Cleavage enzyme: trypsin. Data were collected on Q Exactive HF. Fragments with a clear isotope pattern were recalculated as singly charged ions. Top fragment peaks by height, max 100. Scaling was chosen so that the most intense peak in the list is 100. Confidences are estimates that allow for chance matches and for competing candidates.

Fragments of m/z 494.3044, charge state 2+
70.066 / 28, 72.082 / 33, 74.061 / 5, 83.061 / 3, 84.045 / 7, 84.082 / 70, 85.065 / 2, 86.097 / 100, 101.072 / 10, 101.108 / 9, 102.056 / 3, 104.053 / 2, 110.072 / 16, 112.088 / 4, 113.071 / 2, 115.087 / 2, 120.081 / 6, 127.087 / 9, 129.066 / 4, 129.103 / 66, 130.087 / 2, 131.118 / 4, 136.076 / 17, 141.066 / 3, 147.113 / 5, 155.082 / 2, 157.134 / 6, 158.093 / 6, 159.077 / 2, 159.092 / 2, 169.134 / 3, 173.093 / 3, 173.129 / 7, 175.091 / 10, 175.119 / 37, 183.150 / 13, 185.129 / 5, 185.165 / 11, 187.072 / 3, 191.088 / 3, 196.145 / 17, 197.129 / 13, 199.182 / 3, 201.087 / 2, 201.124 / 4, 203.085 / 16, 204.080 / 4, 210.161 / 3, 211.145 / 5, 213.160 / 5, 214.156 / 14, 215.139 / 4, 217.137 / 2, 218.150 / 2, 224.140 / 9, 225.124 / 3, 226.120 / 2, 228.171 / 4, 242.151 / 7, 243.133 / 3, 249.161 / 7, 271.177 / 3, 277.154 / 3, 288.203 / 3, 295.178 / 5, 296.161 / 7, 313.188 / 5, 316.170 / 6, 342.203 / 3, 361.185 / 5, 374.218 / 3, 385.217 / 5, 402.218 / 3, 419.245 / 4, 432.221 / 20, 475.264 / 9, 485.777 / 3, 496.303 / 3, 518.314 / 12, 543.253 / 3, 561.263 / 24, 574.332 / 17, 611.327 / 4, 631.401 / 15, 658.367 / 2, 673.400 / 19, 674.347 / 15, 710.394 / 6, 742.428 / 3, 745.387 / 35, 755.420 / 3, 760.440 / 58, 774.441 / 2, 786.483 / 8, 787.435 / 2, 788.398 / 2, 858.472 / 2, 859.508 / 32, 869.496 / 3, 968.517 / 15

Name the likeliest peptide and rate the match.
KVEIVMIR
ID confidence: 0.99

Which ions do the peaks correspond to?
72.082 -> imm V; 84.045 -> imm E-H2O; 84.082 -> imm K-NH3; 86.097 -> imm L/I; 101.108 -> a1; 102.056 -> imm E; 104.053 -> imm M; 112.088 -> imm R-NH3; 158.093 -> y1-NH3; 175.119 -> y1; 210.161 -> b2-H2O; 211.145 -> b2-NH3; 228.171 -> b2; 271.177 -> y2-NH3; 288.203 -> y2; 342.203 -> int(VEI); 402.218 -> y3-NH3; 419.245 -> y3; 518.314 -> y4; 631.401 -> y5; 742.428 -> y6-H2O; 760.440 -> y6; 859.508 -> y7

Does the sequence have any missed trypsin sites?
It contains 1, located after K1.

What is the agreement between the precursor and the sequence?
Using the theoretical m/z of 494.3046, one obtains an error of -0.4 ppm.

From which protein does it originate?
Ferric nitrobindin-like protein (SRIMR7_16630, A0ABY3Z210), residues 85 to 92.